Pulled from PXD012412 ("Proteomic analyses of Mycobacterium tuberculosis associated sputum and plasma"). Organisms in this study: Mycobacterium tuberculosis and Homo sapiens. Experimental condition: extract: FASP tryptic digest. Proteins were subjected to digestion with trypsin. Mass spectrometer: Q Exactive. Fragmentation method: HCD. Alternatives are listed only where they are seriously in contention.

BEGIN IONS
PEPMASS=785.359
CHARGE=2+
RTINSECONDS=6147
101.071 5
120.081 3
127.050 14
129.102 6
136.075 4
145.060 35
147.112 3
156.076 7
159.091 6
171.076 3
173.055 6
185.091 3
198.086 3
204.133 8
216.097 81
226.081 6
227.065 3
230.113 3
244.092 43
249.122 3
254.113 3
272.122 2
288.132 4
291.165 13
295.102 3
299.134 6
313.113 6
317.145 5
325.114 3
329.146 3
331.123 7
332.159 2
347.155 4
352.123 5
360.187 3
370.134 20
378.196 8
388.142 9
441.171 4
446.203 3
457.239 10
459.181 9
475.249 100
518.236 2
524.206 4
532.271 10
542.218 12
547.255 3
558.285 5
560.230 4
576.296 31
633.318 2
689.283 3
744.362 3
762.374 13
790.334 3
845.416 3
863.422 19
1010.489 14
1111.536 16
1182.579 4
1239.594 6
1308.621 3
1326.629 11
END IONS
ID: [Carbamidomethyl]-DASGATFTWTPSSGK
How sure: 0.60
Other candidates: D[Carbamidomethyl]ASGATFTWTPSSGK, probability 0.30
What each peak is under the best match: {"120.081": "imm F", "129.102": "y1-H2O+", "145.060": "a1+", "147.112": "y1+", "159.091": "imm W", "173.055": "b1+", "185.091": "internal PS", "204.133": "y2+", "216.097": "a2+", "226.081": "b2-H2O+", "230.113": "internal GAT", "244.092": "b2+", "249.122": "internal TF", "254.113": "internal PSS-H2O", "272.122": "internal PSS", "288.132": "internal TW", "291.165": "y3+", "313.113": "b3-H2O+", "317.145": "internal SGAT", "329.146": "internal PSSG", "331.123": "b3+", "360.187": "y4-H2O+", "370.134": "b4-H2O+", "378.196": "y4+", "388.142": "b4+", "441.171": "b5-H2O+", "457.239": "y5-H2O+", "459.181": "b5+", "475.249": "y5+", "542.218": "b6-H2O+", "558.285": "y6-H2O+", "560.230": "b6+", "576.296": "y6+", "689.283": "b7-H2O+", "744.362": "y7-H2O+", "762.374": "y7+", "790.334": "b8-H2O+", "845.416": "y8-H2O+", "863.422": "y8+", "1010.489": "y9+", "1111.536": "y10+", "1182.579": "y11+", "1239.594": "y12+", "1308.621": "y13-H2O+", "1326.629": "y13+"}